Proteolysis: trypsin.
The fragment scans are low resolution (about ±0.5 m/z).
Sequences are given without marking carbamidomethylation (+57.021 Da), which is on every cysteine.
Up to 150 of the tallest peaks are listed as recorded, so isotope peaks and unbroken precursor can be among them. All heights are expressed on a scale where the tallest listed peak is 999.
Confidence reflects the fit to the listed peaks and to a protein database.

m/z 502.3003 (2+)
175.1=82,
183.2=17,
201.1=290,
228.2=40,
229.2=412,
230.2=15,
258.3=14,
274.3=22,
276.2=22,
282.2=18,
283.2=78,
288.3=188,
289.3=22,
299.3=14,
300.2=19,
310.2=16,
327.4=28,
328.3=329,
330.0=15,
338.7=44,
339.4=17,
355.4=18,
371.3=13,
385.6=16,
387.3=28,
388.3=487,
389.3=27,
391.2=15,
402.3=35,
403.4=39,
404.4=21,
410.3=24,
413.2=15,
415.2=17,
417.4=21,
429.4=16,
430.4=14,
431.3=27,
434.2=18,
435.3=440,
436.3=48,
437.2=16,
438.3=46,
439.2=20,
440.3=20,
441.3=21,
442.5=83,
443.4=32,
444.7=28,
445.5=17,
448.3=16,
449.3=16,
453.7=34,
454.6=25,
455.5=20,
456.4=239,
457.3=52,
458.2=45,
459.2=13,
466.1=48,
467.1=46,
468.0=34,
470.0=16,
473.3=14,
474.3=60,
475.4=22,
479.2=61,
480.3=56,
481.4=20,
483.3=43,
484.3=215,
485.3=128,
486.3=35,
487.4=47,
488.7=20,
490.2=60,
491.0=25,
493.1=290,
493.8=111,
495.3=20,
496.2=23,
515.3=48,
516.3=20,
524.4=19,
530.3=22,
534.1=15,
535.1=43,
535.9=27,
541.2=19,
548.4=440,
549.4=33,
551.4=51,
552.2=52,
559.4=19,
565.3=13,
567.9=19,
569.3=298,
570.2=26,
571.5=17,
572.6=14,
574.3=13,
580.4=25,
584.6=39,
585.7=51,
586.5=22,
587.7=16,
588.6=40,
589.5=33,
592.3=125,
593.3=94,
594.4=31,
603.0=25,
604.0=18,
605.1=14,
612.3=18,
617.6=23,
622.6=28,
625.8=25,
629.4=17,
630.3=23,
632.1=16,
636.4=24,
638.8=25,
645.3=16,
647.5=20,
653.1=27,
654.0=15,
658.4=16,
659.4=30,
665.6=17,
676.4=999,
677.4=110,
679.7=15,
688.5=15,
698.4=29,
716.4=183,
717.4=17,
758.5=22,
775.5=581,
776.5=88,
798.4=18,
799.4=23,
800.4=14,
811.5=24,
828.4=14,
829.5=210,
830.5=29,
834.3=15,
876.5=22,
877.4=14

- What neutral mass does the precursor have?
  Taking the proton mass 1.00728 off the m/z and then multiplying by 2 gives 1002.586 Da.

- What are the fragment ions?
  175.1 = y1+ +R | 288.3 = y2+ +L | 435.3 = y3+ +F | 548.4 = y4+ +L | 676.4 = y5+ +Q | 775.5 = y6+ +V | 388.3 = y6++ | 229.2 = b2+ +DL | 328.3 = b3+ +V | 456.4 = b4+ +Q | 569.3 = b5+ +L | 716.4 = b6+ +F | 829.5 = b7+ +L | 659.4 = y5-NH3+ | 758.5 = y6-NH3+ | 438.3 = b4-H2O+ | 551.4 = b5-H2O+ | 698.4 = b6-H2O+ | 811.5 = b7-H2O+ | 201.1 = a2+ | 493.1 = p-H2O++ | 436.3 = y3+ isotope | 457.3 = b4+ isotope | 549.4 = y4+ isotope | 570.2 = b5+ isotope | 677.4 = y5+ isotope | 717.4 = b6+ isotope | 776.5 = y6+ isotope | 830.5 = b7+ isotope

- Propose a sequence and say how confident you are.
  DLVQLFLR
Confidence: 0.99